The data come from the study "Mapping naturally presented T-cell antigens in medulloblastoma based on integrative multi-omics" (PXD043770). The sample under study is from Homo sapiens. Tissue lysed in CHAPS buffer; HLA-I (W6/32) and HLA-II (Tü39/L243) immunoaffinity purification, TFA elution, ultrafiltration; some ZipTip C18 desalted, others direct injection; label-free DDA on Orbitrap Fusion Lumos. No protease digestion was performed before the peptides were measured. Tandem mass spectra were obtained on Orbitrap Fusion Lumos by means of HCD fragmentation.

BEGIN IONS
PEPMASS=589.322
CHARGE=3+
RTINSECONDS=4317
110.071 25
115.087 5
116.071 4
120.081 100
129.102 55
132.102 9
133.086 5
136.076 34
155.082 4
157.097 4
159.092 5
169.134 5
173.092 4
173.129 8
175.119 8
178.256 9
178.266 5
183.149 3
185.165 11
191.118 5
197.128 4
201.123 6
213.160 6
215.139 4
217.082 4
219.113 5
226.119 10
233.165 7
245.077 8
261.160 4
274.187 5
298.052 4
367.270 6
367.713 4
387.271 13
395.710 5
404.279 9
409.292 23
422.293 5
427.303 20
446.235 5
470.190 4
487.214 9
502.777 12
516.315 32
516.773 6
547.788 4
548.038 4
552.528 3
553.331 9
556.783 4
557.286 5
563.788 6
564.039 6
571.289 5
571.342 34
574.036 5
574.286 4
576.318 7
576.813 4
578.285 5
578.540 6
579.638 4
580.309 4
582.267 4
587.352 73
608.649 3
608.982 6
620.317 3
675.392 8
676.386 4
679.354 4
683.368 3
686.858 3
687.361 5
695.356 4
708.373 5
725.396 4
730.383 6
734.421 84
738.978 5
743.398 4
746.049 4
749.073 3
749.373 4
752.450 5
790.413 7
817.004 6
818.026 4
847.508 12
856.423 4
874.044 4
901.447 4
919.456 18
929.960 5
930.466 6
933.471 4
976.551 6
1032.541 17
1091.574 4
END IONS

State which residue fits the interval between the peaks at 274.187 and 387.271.
The observed gap, 113.084, agrees with the residue mass of leucine or isoleucine (L/I), 113.084.

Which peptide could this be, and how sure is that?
{"KSKTMVDELFAEIVR": "very high, 99%"}

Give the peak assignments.
120.08 = imm(F); 175.12 = y1; 185.17 = internal IV-28; 191.12 = internal FA-28; 213.16 = internal IV; 217.08 = internal DE-28; 219.11 = internal FA; 233.17 = internal LF-28; 245.08 = internal DE; 261.16 = internal LF; 274.19 = y2; 367.71 = y6^2+; 387.27 = y3; 395.71 = b7^2+; 516.32 = y4; 516.77 = b9^2+; 576.32 = b5; 587.35 = y5; 675.39 = b6; 734.42 = y6; 790.41 = b7; 847.51 = y7; 901.45 = b8-18; 919.46 = b8; 976.55 = y8; 1032.54 = b9; 1091.57 = y9

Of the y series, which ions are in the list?
y1, y2, y3, y4, y5, y6, y7, y8 and y9.